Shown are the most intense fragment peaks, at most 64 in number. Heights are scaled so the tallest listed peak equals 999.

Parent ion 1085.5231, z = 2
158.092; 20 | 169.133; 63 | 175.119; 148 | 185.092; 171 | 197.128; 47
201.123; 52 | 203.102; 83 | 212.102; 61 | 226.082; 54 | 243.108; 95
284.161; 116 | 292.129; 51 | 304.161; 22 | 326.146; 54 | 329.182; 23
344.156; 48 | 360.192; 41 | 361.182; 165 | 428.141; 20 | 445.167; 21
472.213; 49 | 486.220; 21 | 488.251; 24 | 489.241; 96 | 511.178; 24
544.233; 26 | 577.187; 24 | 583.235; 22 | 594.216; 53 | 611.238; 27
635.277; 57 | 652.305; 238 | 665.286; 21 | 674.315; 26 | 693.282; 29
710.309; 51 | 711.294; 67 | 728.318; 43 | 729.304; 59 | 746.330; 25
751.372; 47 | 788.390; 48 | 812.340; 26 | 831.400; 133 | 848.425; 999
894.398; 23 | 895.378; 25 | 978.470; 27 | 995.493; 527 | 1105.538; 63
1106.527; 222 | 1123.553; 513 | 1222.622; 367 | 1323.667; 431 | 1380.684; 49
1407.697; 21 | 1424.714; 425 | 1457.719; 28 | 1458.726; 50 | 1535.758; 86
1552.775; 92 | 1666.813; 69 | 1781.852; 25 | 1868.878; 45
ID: TTVSDNQTTVQFPVYQGER
Estimated confidence: 99%
Modifications: none
Elemental formula: C93H144N26O34
Theoretical neutral mass: 2169.0338 Da
Species: Saccharomyces cerevisiae
Observed mass: 2169.032 Da
Peptide ends: one end was not made by the enzyme
Ions assigned: 158.092 = y1-NH3, 169.133 = PV-CO internal, 175.119 = y1, 185.092 = b2-H2O, 197.128 = PV internal, 201.123 = TV internal, 203.102 = b2, 243.108 = NQ internal, 284.161 = b3-H2O, 292.129 = YQ internal, 304.161 = y2, 329.182 = TVQ internal, 344.156 = y3-NH3, 360.192 = PVY internal, 361.182 = y3, 445.167 = SDNQ internal, 472.213 = y4-NH3, 486.220 = b5-H2O, 488.251 = PVYQ internal, 489.241 = y4, 635.277 = y5-NH3, 652.305 = y5, 674.315 = PVYQGE internal, 728.318 = b7-H2O, 729.304 = b7-NH3, 746.330 = b7, 751.372 = y6, 831.400 = y7-NH3, 848.425 = y7, 978.470 = y8-NH3, 995.493 = y8, 1105.538 = y9-H2O, 1106.527 = y9-NH3, 1123.553 = y9, 1222.622 = y10, 1323.667 = y11, 1407.697 = y12-NH3, 1424.714 = y12, 1535.758 = y13-NH3, 1552.775 = y13, 1666.813 = y14, 1781.852 = y15, 1868.878 = y16

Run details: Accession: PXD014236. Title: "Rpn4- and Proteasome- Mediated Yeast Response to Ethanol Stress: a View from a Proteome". The sample analysed here came from Saccharomyces cerevisiae. Sample conditions: medium: YPD. Proteins were cut into peptides with trypsin. Recorded on Q Exactive HF.